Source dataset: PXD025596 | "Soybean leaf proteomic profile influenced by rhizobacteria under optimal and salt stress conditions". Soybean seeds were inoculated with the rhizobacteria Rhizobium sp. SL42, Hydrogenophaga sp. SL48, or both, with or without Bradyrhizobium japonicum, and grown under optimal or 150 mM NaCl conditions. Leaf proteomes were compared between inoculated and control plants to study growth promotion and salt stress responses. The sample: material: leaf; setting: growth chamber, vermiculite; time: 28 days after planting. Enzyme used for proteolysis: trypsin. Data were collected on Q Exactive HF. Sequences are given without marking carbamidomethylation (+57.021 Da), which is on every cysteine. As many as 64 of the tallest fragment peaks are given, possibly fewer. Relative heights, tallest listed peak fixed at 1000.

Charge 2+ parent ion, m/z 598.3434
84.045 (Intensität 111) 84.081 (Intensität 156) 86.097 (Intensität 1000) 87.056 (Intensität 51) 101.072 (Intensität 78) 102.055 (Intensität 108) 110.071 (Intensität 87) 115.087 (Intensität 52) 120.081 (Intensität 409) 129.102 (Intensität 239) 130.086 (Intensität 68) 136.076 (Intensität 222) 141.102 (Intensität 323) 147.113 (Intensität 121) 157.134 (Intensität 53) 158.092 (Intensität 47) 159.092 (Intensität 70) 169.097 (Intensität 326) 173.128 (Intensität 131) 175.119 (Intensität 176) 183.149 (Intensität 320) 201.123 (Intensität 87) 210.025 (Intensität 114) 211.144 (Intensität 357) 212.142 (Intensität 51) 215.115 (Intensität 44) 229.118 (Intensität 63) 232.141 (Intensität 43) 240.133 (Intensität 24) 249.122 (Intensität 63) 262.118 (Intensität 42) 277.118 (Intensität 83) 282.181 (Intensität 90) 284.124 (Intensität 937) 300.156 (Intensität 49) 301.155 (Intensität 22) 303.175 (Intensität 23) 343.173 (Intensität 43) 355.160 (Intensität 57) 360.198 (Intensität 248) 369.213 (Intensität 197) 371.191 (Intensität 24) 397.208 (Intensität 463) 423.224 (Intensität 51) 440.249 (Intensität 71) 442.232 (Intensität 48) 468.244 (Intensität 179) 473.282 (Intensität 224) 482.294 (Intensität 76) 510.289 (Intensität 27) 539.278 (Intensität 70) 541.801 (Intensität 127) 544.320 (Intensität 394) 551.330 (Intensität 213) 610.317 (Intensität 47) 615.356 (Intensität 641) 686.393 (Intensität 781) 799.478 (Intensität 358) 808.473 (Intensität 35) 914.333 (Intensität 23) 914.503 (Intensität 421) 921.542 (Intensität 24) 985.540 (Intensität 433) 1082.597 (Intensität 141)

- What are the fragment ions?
  175.119,y1 +R
232.141,y2 +G
303.175,y3 +A
360.198,y4 +G
473.282,y5 +I
544.320,y6 +A
615.356,y7 +A
686.393,y8 +A
799.478,y9 +L
914.503,y10 +D
985.540,y11 +A
1082.597,y12 +P
541.801,y12++
211.144,b2 +LP
282.181,b3 +A
397.208,b4 +D
510.289,b5 +L
158.092,y1-NH3
215.115,y2-NH3
343.173,y4-NH3
183.149,a2
369.213,a4
482.294,a5
141.102,internal-PA-CO
169.097,internal-PA
201.123,internal-DL-CO
229.118,internal-DL
284.124,internal-PAD
300.156,internal-ADL
371.191,internal-ADLA
468.244,internal-PADLA
539.278,internal-PADLAA
86.097,immonium L/I

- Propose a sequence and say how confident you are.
  LPADLAAAIGAGR [high, 99%]

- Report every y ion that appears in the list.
  y1, y2, y3, y4, y5, y6, y7, y8, y9, y10, y11 and y12.

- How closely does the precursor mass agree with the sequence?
  m/z calculated: 598.3433. Resulting error: +0.1 ppm.

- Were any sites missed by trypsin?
  No, none.

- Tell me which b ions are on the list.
  b2, b3, b4 and b5.